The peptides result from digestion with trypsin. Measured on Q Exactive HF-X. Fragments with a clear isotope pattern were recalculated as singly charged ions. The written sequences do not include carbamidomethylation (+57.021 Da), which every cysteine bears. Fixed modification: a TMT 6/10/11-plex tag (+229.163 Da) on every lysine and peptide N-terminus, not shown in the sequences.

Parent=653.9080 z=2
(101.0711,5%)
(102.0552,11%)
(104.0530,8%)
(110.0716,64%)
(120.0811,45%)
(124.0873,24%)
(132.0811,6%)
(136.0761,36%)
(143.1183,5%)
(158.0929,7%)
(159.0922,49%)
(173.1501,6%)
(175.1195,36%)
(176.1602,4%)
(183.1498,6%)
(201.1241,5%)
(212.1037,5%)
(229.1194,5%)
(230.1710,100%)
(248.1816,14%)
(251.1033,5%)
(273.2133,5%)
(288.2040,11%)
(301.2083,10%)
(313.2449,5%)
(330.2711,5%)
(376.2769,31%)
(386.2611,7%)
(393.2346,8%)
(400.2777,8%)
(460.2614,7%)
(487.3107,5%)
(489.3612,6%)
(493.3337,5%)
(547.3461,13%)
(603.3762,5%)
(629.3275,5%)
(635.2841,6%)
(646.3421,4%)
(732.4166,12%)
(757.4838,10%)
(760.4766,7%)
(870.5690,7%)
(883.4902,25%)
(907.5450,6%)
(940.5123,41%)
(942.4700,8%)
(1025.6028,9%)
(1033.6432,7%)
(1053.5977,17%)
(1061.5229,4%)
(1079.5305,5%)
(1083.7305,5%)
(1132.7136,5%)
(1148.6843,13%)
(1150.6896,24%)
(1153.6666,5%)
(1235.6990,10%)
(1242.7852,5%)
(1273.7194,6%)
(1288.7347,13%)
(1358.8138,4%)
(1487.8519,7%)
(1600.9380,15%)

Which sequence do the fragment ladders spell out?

Precursor (2+) at m/z 653.9080: neutral mass 1305.801 Da.

Beginning at water plus a proton (19.018), read the y ions from the C-terminus:
y1 175.1195: +156.1017 = R
y 760.4766: +585.3571 = a gap of unknown composition
y 907.5450: +147.0684 = F
Spacing between the final y ion and MH+: 399.26 = a gap (could be A + V, or G + L/I, after taking off the terminal +229.16, in either order)

b series from the N-terminal end, starting value H+ (1.007):
b1 301.2083: +300.2010 = A with the terminal +229.16
b2 400.2777: +99.0694 = V
b3 547.3461: +147.0684 = F
b5 757.4838: +210.1377 = a gap (could be L/I + P, in either order)
b6 870.5690: +113.0852 = L/I
b7 1033.6432: +163.0742 = Y
b8 1132.7136: +99.0704 = V
Mass difference, last b ion to MH+ minus H2O: 156.08 = R

That gives AVF[210.1377 Da]LYVR; these steps do not settle the rest. L stands for leucine or isoleucine, which have the same mass.

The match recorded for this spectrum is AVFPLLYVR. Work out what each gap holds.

Gap 210.1377 -> PL (210.137)
Whole peptide: calculated 1305.801 Da, measured 1305.801.

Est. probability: 0.99
Annotation: 120.0811 [F immonium], 136.0761 [Y immonium], 158.0929 [y1-NH3+], 175.1195 [y1+], 230.1710 [intact tag], 273.2133 [a1+], 301.2083 [b1+], 400.2777 [b2+], 547.3461 [b3+], 757.4838 [b5+], 760.4766 [y6+], 870.5690 [b6+], 907.5450 [y7+], 1033.6432 [b7+], 1132.7136 [b8+]